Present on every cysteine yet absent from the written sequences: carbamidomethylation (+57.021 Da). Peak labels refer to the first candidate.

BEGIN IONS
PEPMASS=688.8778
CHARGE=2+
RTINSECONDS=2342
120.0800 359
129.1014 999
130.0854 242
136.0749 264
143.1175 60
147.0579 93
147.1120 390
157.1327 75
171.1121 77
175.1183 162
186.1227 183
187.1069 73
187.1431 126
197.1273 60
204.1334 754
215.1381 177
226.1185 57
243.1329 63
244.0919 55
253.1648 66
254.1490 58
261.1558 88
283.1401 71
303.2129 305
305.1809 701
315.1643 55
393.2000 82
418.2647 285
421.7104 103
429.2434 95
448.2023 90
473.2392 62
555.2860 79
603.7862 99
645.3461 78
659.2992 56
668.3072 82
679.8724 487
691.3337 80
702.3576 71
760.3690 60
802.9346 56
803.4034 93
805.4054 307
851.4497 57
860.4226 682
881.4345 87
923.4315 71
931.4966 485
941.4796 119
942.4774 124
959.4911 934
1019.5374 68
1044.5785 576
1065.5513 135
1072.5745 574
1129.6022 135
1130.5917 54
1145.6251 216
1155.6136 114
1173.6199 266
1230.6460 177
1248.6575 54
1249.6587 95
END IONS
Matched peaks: 120.08 imm F, 129.10 y1-H2O, 130.09 y1-NH3, 147.11 y1, 186.12 y2-H2O, 187.11 y2-NH3, 187.14 int(LT-CO), 197.13 int(LT-H2O), 204.13 y2, 215.14 int(LT), 244.09 int(NE), 305.18 y3, 393.20 b6-H2O++, 418.26 y4, 421.71 b7-H2O++, 555.29 b4, 679.87 parent-H2O++, 702.36 b5, 803.40 b6, 860.42 b7, 931.50 a8, 941.48 b8-H2O, 942.48 b8-H2O 13C, 959.49 b8, 1044.58 a9, 1065.55 y10, 1072.57 b9, 1145.63 a10, 1155.61 b10-H2O, 1173.62 b10, 1230.65 b11
Best match: [Acetyl]-IRNEFTGVLTGK - low
Precursor neutral mass: 1375.741 Da

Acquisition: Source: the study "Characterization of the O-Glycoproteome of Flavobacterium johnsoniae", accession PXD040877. The sample was taken from Flavobacterium johnsoniae UW101. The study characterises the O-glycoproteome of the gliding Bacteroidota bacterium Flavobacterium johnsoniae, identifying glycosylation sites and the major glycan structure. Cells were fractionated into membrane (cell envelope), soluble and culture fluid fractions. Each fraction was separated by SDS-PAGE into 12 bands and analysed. The sample: strain: UW101; extract: SDS-PAGE gel bands, trypsin digest. Proteins were subjected to digestion with trypsin. MS instrument: Orbitrap Fusion Lumos.